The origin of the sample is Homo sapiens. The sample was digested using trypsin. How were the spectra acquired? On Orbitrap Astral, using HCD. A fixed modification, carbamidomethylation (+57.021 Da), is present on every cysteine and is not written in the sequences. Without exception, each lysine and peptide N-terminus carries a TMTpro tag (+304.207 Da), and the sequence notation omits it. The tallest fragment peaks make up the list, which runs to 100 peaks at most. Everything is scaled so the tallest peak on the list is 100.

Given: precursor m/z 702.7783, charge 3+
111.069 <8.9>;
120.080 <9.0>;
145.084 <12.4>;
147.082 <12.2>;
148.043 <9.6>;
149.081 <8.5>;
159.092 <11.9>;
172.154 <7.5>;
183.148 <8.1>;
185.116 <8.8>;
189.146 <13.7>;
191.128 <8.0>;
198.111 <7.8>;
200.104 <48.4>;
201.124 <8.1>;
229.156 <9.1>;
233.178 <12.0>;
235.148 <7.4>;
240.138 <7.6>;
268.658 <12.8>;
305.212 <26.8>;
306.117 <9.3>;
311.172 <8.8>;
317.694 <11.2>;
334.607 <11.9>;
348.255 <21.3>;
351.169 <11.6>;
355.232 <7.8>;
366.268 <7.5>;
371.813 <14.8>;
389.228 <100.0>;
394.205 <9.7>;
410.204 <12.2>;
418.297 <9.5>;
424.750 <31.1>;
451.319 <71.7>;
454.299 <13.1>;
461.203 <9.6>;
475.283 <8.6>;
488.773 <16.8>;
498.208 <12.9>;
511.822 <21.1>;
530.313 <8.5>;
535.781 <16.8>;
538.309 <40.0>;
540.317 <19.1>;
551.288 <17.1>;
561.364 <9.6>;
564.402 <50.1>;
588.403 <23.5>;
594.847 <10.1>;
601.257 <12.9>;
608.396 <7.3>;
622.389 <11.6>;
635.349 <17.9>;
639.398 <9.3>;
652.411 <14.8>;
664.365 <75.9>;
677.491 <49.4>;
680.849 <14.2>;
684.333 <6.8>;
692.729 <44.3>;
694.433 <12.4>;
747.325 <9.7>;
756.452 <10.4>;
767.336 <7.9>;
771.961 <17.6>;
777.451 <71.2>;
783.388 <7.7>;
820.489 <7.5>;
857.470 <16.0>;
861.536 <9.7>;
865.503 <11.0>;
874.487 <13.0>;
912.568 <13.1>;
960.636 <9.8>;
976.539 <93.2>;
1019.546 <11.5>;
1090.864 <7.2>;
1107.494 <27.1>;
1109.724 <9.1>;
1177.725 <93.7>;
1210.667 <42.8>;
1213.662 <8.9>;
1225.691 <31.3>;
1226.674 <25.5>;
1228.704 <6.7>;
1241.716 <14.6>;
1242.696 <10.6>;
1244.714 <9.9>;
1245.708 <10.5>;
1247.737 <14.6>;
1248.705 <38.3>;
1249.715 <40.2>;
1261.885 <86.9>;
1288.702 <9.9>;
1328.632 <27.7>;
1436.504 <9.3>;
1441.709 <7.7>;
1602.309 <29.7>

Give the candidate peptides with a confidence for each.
{"MDILAQVLQILLK": "near certain"}

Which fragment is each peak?
b6 at 976.539, b3 at 664.365, y1 at 451.319, b4 at 777.451, y2 at 564.402, y3 at 677.491, tag ion at 305.212, b2 at 551.288, int(VLQI) at 454.299, int(LQI) at 355.232

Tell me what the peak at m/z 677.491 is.
The m/z 677.491 peak is y3, meaning the last 3 residues (LLK), charge 1+.

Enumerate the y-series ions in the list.
y1, y2 and y3.

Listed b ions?
b2, b3, b4 and b6.

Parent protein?
Cullin-1 (CUL1, Q13616), residues 633 to 645.